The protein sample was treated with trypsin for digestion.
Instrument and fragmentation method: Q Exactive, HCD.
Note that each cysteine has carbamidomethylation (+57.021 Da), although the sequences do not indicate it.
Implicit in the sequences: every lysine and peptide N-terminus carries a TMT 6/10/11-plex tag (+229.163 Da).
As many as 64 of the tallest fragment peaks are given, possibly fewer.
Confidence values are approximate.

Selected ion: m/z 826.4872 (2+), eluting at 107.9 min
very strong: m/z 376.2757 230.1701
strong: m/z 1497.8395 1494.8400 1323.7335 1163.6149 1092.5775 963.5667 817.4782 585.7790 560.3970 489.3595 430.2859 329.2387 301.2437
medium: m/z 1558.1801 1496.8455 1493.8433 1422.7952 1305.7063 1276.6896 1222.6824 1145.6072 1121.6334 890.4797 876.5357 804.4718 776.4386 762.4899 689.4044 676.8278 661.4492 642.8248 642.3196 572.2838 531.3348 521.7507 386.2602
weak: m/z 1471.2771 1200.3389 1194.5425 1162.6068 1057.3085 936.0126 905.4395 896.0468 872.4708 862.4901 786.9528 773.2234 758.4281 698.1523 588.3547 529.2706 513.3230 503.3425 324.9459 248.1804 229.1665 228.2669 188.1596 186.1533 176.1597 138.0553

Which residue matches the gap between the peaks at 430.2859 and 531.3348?
Observed 101.0489, residue mass 101.0477, matched to threonine (T).

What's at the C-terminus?
K, that is, lysine.

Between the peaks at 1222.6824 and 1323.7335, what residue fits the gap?
The two peaks differ by 101.0511; this matches threonine (T), residue mass 101.0477.

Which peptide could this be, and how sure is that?
VTTGTSNTTAIK (0.99)

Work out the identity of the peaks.
230.1701 tag ion; 376.2757 y1; 329.2387 b1; 301.2437 a1; 489.3595 y2; 1163.6149 b10; 430.2859 b2; 1323.7335 y11; 560.3970 y3; 817.4782 prec-H2O^2+; 963.5667 y7; 1092.5775 b9; 1121.6334 y9; 1276.6896 b11; 689.4044 b5; 762.4899 y5; 1222.6824 y10; 876.5357 y6; 661.4492 y4; 531.3348 b3; 776.4386 b6; 890.4797 b7; 1145.6072 b10-H2O; 588.3547 b4; 758.4281 b6-H2O; 513.3230 b3-H2O; 503.3425 a3; 872.4708 b7-H2O